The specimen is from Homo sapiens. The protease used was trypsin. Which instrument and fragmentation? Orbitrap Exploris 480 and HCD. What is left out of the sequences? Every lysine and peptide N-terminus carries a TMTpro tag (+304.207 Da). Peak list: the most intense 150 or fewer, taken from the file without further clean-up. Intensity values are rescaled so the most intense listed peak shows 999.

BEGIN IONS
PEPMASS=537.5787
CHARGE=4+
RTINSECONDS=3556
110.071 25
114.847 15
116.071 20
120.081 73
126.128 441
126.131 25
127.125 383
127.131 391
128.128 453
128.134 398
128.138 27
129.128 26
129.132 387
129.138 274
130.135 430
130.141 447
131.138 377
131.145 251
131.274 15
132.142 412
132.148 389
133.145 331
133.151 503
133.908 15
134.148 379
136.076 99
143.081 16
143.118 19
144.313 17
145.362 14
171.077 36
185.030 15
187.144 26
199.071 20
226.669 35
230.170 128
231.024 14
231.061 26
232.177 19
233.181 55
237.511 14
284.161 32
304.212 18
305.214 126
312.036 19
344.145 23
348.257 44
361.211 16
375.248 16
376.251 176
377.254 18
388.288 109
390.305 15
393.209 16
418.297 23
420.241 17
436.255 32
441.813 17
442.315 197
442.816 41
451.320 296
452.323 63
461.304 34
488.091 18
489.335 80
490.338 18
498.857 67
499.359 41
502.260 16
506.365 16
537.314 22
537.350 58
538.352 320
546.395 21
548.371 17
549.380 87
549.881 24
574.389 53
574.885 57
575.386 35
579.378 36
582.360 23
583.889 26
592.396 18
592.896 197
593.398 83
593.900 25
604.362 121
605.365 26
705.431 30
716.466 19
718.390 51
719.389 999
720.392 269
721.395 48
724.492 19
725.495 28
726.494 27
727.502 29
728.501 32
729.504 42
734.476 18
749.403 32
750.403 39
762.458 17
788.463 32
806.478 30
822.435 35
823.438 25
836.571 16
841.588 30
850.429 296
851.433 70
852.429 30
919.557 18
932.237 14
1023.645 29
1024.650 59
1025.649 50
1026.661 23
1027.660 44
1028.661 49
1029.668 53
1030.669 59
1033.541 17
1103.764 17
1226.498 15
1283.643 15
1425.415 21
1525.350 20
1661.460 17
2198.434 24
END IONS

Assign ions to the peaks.
451.32: y1, 442.32: y2²⁺, 498.86: y3²⁺, 549.38: y4²⁺, 592.90: y5²⁺, 376.25: b1, 489.34: b2, 604.36: b3, 719.39: b4, 850.43: b5, 583.89: y5-H2O²⁺, 348.26: a1, 822.44: a5, 231.06: internal DD, 344.15: internal LDD, 546.40: internal LK, 734.48: internal STLK, 305.21: intact tag, 126.13: tag reporter, 126.13: tag reporter, 127.13: tag reporter, 127.13: tag reporter, 128.13: tag reporter, 128.13: tag reporter, 128.14: tag reporter, 129.13: tag reporter, 129.13: tag reporter, 129.14: tag reporter, 130.14: tag reporter, 130.14: tag reporter, 131.14: tag reporter, 131.15: tag reporter, 132.14: tag reporter, 132.15: tag reporter, 133.15: tag reporter, 133.15: tag reporter, 134.15: tag reporter, 377.25: b1 13C, 442.82: y2²⁺ 13C, 452.32: y1 13C, 490.34: b2 13C, 499.36: y3²⁺ 13C, 549.88: y4²⁺ 13C, 593.40: y5²⁺ 13C, 593.90: y5²⁺ 13C2, 605.37: b3 13C, 720.39: b4 13C, 721.40: b4 13C2, 823.44: a5 13C, 851.43: b5 13C, 852.43: b5 13C2

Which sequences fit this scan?
ALDDMISTLKK
ID confidence: 99%

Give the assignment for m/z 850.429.
mz=850.429; ion=b5; description=the first 5 residues (ALDDM), charge 1+

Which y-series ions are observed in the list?
y1, y2, y3, y4 and y5.

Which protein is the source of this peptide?
T-complex protein 1 subunit gamma (CCT3, P49368), residues 129 to 139.

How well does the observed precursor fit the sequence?
Calculation gives m/z 537.5786, hence an error of +0.2 ppm.